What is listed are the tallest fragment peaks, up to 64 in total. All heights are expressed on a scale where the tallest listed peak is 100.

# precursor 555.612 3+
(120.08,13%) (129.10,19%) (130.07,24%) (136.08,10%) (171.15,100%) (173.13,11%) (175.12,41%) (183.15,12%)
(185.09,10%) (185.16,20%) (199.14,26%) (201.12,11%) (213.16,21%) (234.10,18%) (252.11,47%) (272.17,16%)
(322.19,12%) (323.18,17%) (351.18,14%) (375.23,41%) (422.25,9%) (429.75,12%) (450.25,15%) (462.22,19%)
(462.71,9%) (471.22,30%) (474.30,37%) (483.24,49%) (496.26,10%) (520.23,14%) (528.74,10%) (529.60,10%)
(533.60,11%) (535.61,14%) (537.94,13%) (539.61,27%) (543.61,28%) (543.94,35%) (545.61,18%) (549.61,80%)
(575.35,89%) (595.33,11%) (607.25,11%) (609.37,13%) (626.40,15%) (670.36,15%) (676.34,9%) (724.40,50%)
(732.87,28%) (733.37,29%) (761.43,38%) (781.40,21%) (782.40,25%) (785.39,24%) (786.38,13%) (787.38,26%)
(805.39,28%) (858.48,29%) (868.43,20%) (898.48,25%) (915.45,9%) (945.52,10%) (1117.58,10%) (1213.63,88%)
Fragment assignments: 549.61 = p-H2O^3+ | 724.40 = b6 | 175.12 = y1 | 375.23 = y3 | 474.30 = y4 | 471.22 = y9^2+ | 462.22 = y9-H2O^2+ | 520.23 = y10-NH3^2+ | 609.37 = b5 | 528.74 = y10^2+ | 462.71 = y9-NH3^2+
Top hit: RIPIEDGSGEVVLSR and a calcium ion in place of two protons (+37.947 Da), position not fixed by the fragments, possible, 40%
Neutral mass: 1663.814 Da

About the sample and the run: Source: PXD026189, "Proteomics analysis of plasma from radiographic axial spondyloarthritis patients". Organism: Homo sapiens. Protease used: trypsin. The data come from Q Exactive HF.